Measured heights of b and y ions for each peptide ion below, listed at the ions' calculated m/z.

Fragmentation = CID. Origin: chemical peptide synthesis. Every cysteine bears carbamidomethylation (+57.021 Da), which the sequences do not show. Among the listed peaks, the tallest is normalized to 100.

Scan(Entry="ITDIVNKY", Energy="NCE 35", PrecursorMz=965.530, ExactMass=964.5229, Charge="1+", ions=[(310.176, 8, "y2"), (330.166, 37, "b3"), (424.219, 55, "y3"), (443.250, 33, "b4"), (523.287, 37, "y4"), (542.318, 75, "b5"), (636.372, 59, "y5"), (656.361, 65, "b6"), (751.398, 23, "y6"), (784.456, 100, "b7"), (852.446, 7, "y7")])

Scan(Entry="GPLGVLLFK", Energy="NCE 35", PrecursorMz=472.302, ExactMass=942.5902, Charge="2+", ions=[(147.113, 2, "y1"), (155.081, 13, "b2"), (268.166, 15, "b3"), (294.181, 13, "y2"), (325.187, 5, "b4"), (395.265, 10, "y7^2+"), (407.265, 11, "y3"), (424.255, 13, "b5"), (443.792, 14, "y8^2+"), (520.349, 23, "y4"), (537.340, 8, "b6"), (619.418, 16, "y5"), (650.424, 11, "b7"), (676.439, 100, "y6"), (789.523, 39, "y7"), (797.492, 9, "b8")])

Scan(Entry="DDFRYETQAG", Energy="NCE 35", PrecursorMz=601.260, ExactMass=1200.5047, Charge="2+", ions=[(231.061, 1, "b2"), (275.135, 2, "y3"), (376.183, 7, "y4"), (464.196, 4, "b7^2+"), (486.233, 2, "y8^2+"), (505.225, 2, "y5"), (528.225, 36, "b8^2+"), (534.231, 6, "b4"), (563.744, 100, "b9^2+"), (668.289, 4, "y6"), (697.294, 3, "b5"), (824.390, 2, "y7"), (826.337, 22, "b6"), (927.384, 9, "b7"), (971.458, 1, "y8"), (1055.443, 27, "b8")])

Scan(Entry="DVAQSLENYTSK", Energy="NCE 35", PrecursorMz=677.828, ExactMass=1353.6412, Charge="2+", ions=[(215.103, 14, "b2"), (234.145, 6, "y2"), (286.140, 12, "b3"), (335.193, 19, "y3"), (414.198, 17, "b4"), (498.256, 19, "y4"), (501.230, 16, "b5"), (535.262, 20, "y9^2+"), (570.780, 100, "y10^2+"), (612.299, 34, "y5"), (614.314, 32, "b6"), (620.314, 2, "y11^2+"), (741.341, 75, "y6"), (743.357, 19, "b7"), (854.425, 35, "y7"), (857.400, 11, "b8"), (941.457, 96, "y8"), (1020.463, 19, "b9"), (1069.516, 27, "y9"), (1121.511, 16, "b10"), (1140.553, 23, "y10"), (1208.543, 3, "b11")])

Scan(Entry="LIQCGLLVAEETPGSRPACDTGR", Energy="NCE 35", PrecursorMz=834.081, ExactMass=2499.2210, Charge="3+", ions=[(333.188, 5, "y3"), (355.234, 5, "b3"), (515.265, 5, "b4"), (572.286, 3, "b5"), (587.275, 38, "y11^2+"), (637.799, 20, "y12^2+"), (685.370, 13, "b6"), (702.320, 13, "y13^2+"), (766.842, 33, "y14^2+"), (776.336, 4, "y7"), (798.454, 18, "b7"), (802.360, 100, "y15^2+"), (851.894, 67, "y16^2+"), (897.523, 17, "b8"), (908.436, 62, "y17^2+"), (964.978, 14, "y18^2+"), (968.560, 7, "b9"), (993.489, 50, "y19^2+"), (1073.504, 87, "y20^2+"), (1084.527, 3, "b20^2+"), (1097.602, 3, "b10"), (1137.534, 77, "y21^2+"), (1226.645, 4, "b11"), (1327.693, 5, "b12")])

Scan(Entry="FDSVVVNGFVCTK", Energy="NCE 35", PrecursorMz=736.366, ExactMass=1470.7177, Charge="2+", ions=[(248.160, 4, "y2"), (263.103, 7, "b2"), (350.135, 7, "b3"), (408.191, 35, "y3"), (413.200, 2, "y7^2+"), (449.203, 10, "b4"), (507.260, 29, "y4"), (512.268, 3, "y9^2+"), (548.271, 21, "b5"), (561.802, 3, "y10^2+"), (605.318, 31, "y11^2+"), (647.340, 22, "b6"), (654.328, 15, "y5"), (662.832, 6, "y12^2+"), (711.349, 43, "y6"), (761.383, 9, "b7"), (818.404, 5, "b8"), (825.392, 79, "y7"), (924.461, 100, "y8"), (965.473, 12, "b9"), (1023.529, 77, "y9"), (1064.541, 17, "b10"), (1122.598, 6, "y10"), (1209.630, 9, "y11"), (1224.572, 6, "b11"), (1324.657, 2, "y12"), (1325.620, 7, "b12")])

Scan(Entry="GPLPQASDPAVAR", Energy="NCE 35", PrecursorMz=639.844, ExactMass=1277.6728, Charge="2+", ions=[(268.166, 1, "b3"), (506.265, 100, "y10^2+"), (513.314, 16, "y5"), (562.807, 8, "y11^2+"), (564.314, 4, "b6"), (628.341, 2, "y6"), (715.373, 6, "y7"), (766.373, 8, "b8"), (786.410, 6, "y8"), (914.469, 2, "y9"), (1011.522, 12, "y10"), (1033.531, 2, "b11")])

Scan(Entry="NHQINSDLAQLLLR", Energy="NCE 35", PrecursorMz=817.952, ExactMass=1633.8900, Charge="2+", ions=[(252.109, 11, "b2"), (288.203, 3, "y2"), (380.168, 10, "b3"), (401.287, 5, "y3"), (493.252, 6, "b4"), (514.371, 6, "y4"), (607.295, 3, "b5"), (642.430, 6, "y5"), (692.401, 2, "y12^2+"), (694.327, 2, "b6"), (713.467, 9, "y6"), (760.931, 14, "y13^2+"), (809.354, 100, "b7"), (826.551, 11, "y7"), (922.438, 4, "b8"), (941.578, 6, "y8"), (993.475, 4, "b9"), (1028.610, 12, "y9"), (1121.533, 3, "b10"), (1142.653, 33, "y10"), (1234.617, 4, "b11"), (1255.737, 28, "y11"), (1347.702, 3, "b12"), (1383.795, 23, "y12"), (1460.786, 4, "b13")])

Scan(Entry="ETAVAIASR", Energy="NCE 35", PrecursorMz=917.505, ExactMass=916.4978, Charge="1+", ions=[(262.151, 1, "y2"), (302.135, 2, "b3"), (333.188, 1, "y3"), (401.203, 2, "b4"), (446.272, 3, "y4"), (472.240, 9, "b5"), (517.309, 5, "y5"), (585.324, 11, "b6"), (616.378, 4, "y6"), (656.361, 7, "b7"), (687.415, 15, "y7"), (743.393, 2, "b8"), (788.462, 100, "y8")])

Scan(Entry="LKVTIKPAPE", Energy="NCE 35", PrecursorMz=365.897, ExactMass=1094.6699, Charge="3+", ions=[(148.060, 11, "y1"), (242.186, 7, "b2"), (245.113, 23, "y2"), (278.197, 6, "b5^2+"), (316.150, 2, "y3"), (327.695, 14, "y6^2+"), (341.255, 2, "b3"), (342.244, 14, "b6^2+"), (390.771, 2, "b7^2+"), (413.203, 6, "y4"), (426.289, 100, "b8^2+"), (442.302, 5, "b4"), (474.816, 89, "b9^2+"), (491.800, 4, "y9^2+"), (541.298, 8, "y5"), (555.386, 23, "b5"), (654.382, 1, "y6"), (780.534, 1, "b7")])

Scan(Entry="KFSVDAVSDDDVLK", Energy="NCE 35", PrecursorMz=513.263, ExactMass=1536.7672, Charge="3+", ions=[(147.113, 1, "y1"), (260.197, 3, "y2"), (276.171, 3, "b2"), (324.671, 6, "b6^2+"), (352.677, 2, "y6^2+"), (359.265, 3, "y3"), (374.205, 52, "b7^2+"), (396.193, 89, "y7^2+"), (417.721, 27, "b8^2+"), (445.727, 19, "y8^2+"), (462.271, 3, "b4"), (474.292, 4, "y4"), (475.235, 7, "b9^2+"), (481.245, 5, "y9^2+"), (532.748, 3, "b10^2+"), (538.759, 1, "y10^2+"), (577.298, 9, "b5"), (589.319, 10, "y5"), (590.262, 5, "b11^2+"), (631.809, 16, "y12^2+"), (639.796, 6, "b12^2+"), (648.335, 77, "b6"), (696.338, 17, "b13^2+"), (704.346, 28, "y6"), (705.343, 15, "y13^2+"), (747.404, 37, "b7"), (791.378, 100, "y7"), (890.447, 2, "y8")])